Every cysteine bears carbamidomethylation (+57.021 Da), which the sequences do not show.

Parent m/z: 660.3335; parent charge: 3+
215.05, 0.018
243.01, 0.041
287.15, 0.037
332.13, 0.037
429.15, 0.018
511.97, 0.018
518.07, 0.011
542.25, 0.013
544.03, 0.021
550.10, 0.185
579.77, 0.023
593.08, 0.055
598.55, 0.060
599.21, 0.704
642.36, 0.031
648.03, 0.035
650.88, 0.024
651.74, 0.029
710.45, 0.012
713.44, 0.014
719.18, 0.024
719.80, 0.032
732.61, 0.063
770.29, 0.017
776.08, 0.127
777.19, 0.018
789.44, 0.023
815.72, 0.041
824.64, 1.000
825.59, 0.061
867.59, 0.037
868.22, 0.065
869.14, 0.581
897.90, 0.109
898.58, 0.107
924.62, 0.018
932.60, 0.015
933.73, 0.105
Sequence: LAFPSPFGHLSEGFSHSR(+6.02), 90%
Mods: a heavy SILAC label on R18; Explained intensity: 62%; Bond coverage: 6 of 17; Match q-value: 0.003; From protein: Sequestosome-1 (SQSTM1, Q13501); Position in protein: 166-183; Observed mass: 1977.979 Da; Order taken from the database: P6-E12, G13-R18
What each peak is:
mz,ion
824.64,y15++
599.21,y16+++
550.10,y15+++
776.08,y14++
897.90,y16++
933.73,y17++
732.61,y13++
332.13,b3
642.36,b12++
789.44,a8

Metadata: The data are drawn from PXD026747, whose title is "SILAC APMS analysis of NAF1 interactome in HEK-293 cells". This sample is of Homo sapiens origin. Sample conditions: strain: Flp-In T-REx 293; material: cells; time: 3 h induction. The sample was digested using trypsin. Mass spectrometer: LTQ Orbitrap Elite. Fragment masses are of low resolution, good to about 0.5 m/z.